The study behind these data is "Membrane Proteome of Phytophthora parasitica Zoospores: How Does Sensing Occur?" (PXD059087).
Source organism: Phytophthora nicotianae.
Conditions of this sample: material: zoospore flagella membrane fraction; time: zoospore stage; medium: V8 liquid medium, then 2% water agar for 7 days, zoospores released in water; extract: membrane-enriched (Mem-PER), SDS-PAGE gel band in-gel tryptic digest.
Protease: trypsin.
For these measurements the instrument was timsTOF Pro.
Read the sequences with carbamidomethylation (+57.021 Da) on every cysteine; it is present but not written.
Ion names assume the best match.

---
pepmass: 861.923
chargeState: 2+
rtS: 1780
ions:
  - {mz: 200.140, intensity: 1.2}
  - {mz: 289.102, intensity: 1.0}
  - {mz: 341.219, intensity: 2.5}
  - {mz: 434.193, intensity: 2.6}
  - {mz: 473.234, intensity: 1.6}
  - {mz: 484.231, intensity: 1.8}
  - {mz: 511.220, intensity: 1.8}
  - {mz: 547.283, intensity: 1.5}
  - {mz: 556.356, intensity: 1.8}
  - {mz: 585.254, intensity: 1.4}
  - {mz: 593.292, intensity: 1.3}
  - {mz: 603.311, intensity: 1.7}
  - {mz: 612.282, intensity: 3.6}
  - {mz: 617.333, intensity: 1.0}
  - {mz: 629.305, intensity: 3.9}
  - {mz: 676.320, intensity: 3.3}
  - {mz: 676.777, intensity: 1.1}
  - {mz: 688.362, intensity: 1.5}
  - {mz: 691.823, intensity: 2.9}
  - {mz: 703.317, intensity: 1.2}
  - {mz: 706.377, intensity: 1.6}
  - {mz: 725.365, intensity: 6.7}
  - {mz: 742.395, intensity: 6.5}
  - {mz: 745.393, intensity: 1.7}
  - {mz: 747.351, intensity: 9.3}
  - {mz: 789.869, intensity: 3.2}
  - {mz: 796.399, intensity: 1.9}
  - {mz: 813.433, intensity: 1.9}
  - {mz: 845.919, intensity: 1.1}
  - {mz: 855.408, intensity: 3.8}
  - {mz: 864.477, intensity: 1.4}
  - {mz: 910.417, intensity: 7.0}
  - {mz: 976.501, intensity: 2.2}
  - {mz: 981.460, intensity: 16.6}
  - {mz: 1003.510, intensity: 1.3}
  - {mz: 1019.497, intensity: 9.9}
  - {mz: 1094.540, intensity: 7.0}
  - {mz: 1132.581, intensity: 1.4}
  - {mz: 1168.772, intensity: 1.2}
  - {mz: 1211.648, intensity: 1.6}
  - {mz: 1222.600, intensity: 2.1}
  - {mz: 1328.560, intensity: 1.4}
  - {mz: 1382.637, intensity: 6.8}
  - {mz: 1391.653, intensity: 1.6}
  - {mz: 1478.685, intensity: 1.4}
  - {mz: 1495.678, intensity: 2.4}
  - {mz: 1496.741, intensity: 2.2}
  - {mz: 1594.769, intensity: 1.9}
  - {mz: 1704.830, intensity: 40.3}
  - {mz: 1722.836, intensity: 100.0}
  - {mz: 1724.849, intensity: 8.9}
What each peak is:
- 1722.836: precursor
- 981.460: y9
- 747.351: y7
- 1094.540: y10
- 910.417: y8
- 1382.637: y12
- 725.365: b6-17
- 742.395: b6
- 629.305: b5
- 612.282: b5-17
- 676.320: y6
- 691.823: y12^2+
- 434.193: y4
- 341.219: b3
- 976.501: b8
- 1222.600: y11
- 796.399: b7-17
- 813.433: b7
- 1594.769: y14
- 484.231: b4-17
- 547.283: y5
- 1478.685: y13-17
- 200.140: a2
Proposed peptide: QVICQIAYAEIDGDK
Match confidence: 0.99
Modifications: only the fixed ones
Backbone bonds with an ion: 10 of 14
Measured neutral mass: 1721.831 Da
Stretches of unproven order: V2-I3, D12-K15